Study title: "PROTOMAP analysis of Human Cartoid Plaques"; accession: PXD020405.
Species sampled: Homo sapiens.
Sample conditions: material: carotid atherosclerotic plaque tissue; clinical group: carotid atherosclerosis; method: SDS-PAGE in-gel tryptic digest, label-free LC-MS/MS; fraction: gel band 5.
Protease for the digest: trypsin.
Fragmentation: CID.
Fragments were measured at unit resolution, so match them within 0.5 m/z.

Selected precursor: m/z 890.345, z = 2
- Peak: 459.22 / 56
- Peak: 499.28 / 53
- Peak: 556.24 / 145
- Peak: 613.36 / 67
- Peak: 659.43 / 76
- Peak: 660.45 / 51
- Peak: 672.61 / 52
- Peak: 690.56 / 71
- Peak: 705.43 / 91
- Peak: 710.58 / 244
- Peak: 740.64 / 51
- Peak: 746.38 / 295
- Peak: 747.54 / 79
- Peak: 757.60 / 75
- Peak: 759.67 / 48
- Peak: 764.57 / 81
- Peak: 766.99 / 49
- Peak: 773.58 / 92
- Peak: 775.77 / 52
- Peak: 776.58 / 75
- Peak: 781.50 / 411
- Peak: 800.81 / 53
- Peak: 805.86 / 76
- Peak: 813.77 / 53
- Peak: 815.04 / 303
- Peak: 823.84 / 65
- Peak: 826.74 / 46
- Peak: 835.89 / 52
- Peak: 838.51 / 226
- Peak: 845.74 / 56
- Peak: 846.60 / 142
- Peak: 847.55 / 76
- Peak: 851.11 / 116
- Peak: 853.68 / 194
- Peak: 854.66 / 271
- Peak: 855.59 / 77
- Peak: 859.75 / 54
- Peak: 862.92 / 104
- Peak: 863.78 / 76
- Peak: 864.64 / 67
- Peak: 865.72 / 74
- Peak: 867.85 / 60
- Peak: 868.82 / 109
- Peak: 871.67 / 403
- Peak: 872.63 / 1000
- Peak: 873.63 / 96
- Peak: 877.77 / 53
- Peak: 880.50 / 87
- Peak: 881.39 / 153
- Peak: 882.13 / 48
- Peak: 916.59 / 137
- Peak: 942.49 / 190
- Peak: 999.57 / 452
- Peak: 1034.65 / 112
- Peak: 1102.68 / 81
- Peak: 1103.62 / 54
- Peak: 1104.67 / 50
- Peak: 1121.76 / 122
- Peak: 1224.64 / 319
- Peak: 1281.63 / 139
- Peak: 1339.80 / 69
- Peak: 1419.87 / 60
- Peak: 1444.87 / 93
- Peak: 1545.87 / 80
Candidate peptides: {"NPDNDPQGPWC(cam)YTTD": "almost certain"}
PTMs: carbamidomethylation on C11; Elemental formula: C75H102N20O29S; Intensity explained: 29%; Bonds covered: 7 of 14; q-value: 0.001; Taxon: Homo sapiens; Precursor neutral mass: 1778.675 Da; Specificity: one end was not made by the enzyme; Stretches of unproven order: N1-N4, P6-Q7, P9-W10, Y12-T13, T14-D15
Assignments: y8 (999.57); b7 (781.50); y10 (1224.64); b8 (838.51); y7 (942.49); precursor-H2O++ (881.39); b5 (556.24); b11 (1281.63); b10 (1121.76); b13 (1545.87); y5 (659.43); y11 (1339.80); y4 (499.28)